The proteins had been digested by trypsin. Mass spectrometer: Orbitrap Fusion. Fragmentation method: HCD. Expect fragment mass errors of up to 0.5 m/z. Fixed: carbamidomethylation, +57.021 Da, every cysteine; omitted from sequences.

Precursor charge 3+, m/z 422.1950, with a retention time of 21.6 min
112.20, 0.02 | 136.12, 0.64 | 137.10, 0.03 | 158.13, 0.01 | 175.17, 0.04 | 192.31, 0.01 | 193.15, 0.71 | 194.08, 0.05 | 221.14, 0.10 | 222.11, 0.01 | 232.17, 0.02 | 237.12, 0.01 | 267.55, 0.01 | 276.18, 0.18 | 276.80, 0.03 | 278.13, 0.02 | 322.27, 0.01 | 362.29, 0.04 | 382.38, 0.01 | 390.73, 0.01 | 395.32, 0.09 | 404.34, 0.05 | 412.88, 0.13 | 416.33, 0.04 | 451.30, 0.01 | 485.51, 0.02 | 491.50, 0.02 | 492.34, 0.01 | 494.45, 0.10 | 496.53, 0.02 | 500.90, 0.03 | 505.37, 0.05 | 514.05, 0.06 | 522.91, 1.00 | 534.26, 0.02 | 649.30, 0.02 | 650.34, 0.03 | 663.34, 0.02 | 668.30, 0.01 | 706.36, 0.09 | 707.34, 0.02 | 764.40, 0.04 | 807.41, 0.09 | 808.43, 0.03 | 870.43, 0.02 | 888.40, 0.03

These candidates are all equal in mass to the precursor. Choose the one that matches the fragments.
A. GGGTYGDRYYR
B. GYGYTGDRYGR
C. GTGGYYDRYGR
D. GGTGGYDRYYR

The answer is GYGYTGDRYGR, option B. Count the b and y ions that match: 5 for A, 11 for B, 6 for C and 5 for D.

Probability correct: 0.99
Peak identities: immonium Y = 136.12, y1 = 175.17, a2 = 193.15, b2 = 221.14, y4++ = 276.18, y6++ = 362.29, y3 = 395.32, y7++ = 412.88, p-H2O+++ = 416.33, y8++ = 494.45, y9++ = 522.91, y4-NH3 = 534.26, y5-NH3 = 649.30, y6-NH3 = 706.36, y6-NH3 M+1 = 707.34, y7-NH3 = 807.41, y7-NH3 M+1 = 808.43, b8 = 870.43